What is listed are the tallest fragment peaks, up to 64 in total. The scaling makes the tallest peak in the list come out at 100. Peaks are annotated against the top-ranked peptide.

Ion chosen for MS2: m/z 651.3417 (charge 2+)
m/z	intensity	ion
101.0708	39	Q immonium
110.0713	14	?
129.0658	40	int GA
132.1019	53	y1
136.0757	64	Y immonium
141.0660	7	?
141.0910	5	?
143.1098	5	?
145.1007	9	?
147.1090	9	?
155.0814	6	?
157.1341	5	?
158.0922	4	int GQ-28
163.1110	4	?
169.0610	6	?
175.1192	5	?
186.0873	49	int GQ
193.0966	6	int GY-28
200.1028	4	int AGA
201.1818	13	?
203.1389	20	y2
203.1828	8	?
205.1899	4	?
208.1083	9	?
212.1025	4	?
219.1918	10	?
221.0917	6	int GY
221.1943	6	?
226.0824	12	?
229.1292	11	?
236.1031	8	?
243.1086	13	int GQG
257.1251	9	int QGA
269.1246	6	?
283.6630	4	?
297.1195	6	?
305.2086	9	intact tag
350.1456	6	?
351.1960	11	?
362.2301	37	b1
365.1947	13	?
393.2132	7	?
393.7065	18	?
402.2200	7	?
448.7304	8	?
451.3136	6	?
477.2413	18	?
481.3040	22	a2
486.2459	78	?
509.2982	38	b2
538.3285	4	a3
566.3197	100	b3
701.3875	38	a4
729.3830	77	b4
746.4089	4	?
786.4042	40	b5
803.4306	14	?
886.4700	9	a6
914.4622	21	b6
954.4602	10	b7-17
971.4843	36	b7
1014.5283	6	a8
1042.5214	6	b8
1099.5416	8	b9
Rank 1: [iTRAQ8plex]-GFGYGQGAGAL
Certainty: 0.99
Other contenders: none in contention
Modifications: an iTRAQ 8-plex tag on the N-terminus; Formula: C52[13C]7H88N15[15N]O17; Monoisotopic mass: 1300.6719 Da; Termini: one end was not made by the enzyme

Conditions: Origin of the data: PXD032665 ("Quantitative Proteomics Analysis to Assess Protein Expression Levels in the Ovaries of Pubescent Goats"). Sampled organism(s): Capra hircus. Conditions of this sample: strain: Anhui white goat; material: ovary; itraq mix: prepubertal and pubertal ovaries. Enzyme used for proteolysis: trypsin. The peptides were measured on Q Exactive HF.